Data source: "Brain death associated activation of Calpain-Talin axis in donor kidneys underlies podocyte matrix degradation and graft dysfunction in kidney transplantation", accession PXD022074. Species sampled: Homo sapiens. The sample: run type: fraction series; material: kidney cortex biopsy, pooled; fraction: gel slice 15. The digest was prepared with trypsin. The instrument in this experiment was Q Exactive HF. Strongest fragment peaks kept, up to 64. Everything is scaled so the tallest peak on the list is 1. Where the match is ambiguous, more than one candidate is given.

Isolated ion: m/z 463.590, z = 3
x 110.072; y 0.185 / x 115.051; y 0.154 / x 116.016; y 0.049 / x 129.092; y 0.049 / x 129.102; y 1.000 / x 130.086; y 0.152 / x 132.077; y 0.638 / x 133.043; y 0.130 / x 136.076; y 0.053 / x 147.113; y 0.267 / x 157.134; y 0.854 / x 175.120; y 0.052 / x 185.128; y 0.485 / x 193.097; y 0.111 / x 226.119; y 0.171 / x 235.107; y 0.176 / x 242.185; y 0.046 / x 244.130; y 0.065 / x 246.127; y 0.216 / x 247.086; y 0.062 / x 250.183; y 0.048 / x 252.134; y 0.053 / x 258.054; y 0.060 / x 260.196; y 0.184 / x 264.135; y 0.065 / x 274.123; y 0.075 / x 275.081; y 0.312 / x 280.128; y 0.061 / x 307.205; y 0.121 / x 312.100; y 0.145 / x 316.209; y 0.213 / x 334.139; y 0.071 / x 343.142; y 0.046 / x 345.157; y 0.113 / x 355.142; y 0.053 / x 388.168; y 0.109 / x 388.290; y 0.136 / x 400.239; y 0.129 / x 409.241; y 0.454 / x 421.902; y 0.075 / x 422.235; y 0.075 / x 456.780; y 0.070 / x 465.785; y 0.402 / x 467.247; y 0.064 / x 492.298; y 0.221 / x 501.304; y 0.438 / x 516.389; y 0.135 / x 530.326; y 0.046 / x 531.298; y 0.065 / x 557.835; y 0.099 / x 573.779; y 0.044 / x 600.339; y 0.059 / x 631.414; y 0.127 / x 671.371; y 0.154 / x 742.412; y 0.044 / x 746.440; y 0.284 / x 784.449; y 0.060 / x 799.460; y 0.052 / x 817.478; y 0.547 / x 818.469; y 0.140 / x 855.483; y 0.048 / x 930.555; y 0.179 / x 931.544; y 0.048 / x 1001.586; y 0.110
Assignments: 147.113 -> y1+, 260.196 -> y2+, 388.290 -> y3+, 516.389 -> y4+, 631.414 -> y5+, 316.209 -> y5++, 746.440 -> y6+, 817.478 -> y7+, 409.241 -> y7++, 930.555 -> y8+, 465.785 -> y8++, 1001.586 -> y9+, 501.304 -> y9++, 557.835 -> y10++, 275.081 -> b2+, 388.168 -> b3+, 129.102 -> y1-H2O+, 130.086 -> y1-NH3+, 242.185 -> y2-H2O+, 250.183 -> y4-NH3++, 307.205 -> y5-H2O++, 799.460 -> y7-H2O+, 400.239 -> y7-H2O++, 456.780 -> y8-H2O++, 492.298 -> y9-H2O++, 258.054 -> b2-NH3+, 247.086 -> a2+, 157.134 -> LA-CO internal, 185.128 -> LA internal, 244.130 -> DK internal, 246.127 -> C(cam)L-CO internal, 274.123 -> C(cam)L internal, 345.157 -> C(cam)LA internal, 133.043 -> immonium C(cam)
First choice: NC(cam)LALADDKKLK
Probability correct: 99%
Chemical formula: C59H105N17O19S
Calculated monoisotopic mass: 1387.7493 Da
Matched intensity: 72%
Cleavages seen: 10 of 11
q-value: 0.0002
Species: Homo sapiens